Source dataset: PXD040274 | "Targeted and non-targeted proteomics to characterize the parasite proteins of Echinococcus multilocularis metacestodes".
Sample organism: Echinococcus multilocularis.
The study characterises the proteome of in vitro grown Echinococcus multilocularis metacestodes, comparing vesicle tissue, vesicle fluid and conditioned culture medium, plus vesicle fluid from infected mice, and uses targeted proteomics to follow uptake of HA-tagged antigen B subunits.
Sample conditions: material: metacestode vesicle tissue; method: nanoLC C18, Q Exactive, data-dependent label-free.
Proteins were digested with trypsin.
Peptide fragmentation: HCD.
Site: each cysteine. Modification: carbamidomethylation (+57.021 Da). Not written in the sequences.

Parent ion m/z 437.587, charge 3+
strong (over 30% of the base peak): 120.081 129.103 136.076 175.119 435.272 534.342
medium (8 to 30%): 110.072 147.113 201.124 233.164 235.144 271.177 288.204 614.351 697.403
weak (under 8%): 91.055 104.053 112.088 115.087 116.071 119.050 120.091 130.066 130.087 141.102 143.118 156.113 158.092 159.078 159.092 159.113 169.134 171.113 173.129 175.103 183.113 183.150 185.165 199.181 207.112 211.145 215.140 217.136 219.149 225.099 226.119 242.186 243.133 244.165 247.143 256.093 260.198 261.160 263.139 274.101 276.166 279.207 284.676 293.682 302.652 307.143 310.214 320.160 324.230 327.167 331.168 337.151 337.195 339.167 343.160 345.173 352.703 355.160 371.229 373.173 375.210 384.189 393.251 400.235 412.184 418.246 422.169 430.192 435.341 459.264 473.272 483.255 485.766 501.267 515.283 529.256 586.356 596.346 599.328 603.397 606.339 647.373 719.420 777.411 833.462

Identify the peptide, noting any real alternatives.
1. LKEGSVYVFLR: firm, 99%

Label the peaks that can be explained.
imm R-17: 112.09
imm F: 120.08
imm Y: 136.08
y1-17: 158.09
y1: 175.12
internal VF-28: 219.15
internal FL-28: 233.16
internal VY-28: 235.14
b2: 242.19
internal VF: 247.14
internal EGS-18: 256.09
internal FL: 261.16
internal VY: 263.14
y2-17: 271.18
internal EGS: 274.10
y2: 288.20
b3: 371.23
internal EGSV: 373.17
y3-17: 418.25
y3: 435.27
b5: 515.28
y4: 534.34
a6: 586.36
b6-18: 596.35
b6: 614.35
y5: 697.40
b7: 777.41

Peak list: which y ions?
y1, y2, y3, y4 and y5.

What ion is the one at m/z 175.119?
Peak m/z 175.119 -> y1: the last residue (R), charge 1+.